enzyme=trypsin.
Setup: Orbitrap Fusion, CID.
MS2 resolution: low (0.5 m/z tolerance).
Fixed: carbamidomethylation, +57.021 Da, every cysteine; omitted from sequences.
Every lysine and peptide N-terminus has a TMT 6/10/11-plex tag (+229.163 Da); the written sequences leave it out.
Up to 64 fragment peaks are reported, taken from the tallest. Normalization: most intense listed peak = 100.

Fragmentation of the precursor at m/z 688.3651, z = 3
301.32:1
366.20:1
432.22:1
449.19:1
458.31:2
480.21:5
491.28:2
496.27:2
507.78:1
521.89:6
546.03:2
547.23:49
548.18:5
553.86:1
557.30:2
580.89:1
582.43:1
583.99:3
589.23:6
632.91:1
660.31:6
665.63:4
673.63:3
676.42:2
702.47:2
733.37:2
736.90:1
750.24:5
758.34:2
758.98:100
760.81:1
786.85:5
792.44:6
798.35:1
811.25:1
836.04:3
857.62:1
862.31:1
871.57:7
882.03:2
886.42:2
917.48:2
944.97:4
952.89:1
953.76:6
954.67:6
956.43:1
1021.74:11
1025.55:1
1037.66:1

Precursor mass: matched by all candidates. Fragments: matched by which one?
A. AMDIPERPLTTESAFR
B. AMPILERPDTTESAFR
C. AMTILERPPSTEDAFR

A = AMDIPERPLTTESAFR. Matched b and y ions: 17 for A, 9 for B and 8 for C.

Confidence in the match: 0.99
Matched peaks: y13²⁺ 758.98; b3 547.23; y9 1021.74; b14²⁺ 871.57; b12²⁺ 792.44; b7²⁺ 521.89; y10²⁺ 589.23; b4 660.31; b3 M+1 548.18; y4 480.21; b15²⁺ 944.97; b13²⁺ 836.04; y12²⁺ 702.47; b6 886.42; y15²⁺ 882.03